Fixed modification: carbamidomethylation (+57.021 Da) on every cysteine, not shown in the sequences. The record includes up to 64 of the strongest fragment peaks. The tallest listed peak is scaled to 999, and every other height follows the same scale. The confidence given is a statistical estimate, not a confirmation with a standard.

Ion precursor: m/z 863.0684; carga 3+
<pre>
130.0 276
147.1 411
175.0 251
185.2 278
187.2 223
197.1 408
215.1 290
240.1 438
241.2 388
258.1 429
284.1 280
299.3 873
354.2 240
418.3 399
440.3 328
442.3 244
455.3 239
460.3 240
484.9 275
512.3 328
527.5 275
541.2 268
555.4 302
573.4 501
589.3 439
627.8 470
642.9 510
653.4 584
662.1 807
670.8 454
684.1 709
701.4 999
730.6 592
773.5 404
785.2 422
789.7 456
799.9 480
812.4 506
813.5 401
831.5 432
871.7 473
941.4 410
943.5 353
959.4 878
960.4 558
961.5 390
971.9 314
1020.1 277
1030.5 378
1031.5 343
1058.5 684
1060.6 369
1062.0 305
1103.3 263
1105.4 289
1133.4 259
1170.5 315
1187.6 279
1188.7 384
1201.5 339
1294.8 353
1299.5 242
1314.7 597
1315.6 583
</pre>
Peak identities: y1 +K 147.1; y6 701.4; y8 +EE 959.4; y9 +V 1058.5; y10 +E 1187.6; y16^2+ 943.5; b5 573.4; b9 1030.5; y1-17 130.0; b11-18^2+ 627.8; a2 215.1; y8 isotope 960.4
Candidate: EINSEEAEQLEQEVEEPTEQVK (0.99)
Monoisotopic mass: 2586.1821 Da; Precursor error: +0.5 ppm; Intensity explained: 23%; Cleavages seen: 8 of 21; Measured neutral mass: 2586.183 Da; Order not shown by the fragments: E1-E5, A7-Q9, L10-Q12, P17-V21

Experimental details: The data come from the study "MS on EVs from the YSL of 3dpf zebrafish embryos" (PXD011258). The sample was taken from Danio rerio. Sample details: material: extracellular vesicles. The protease used was trypsin. Spectra were acquired by HCD fragmentation; the instrument was LTQ Orbitrap. Fragment masses are of low resolution, good to about 0.5 m/z.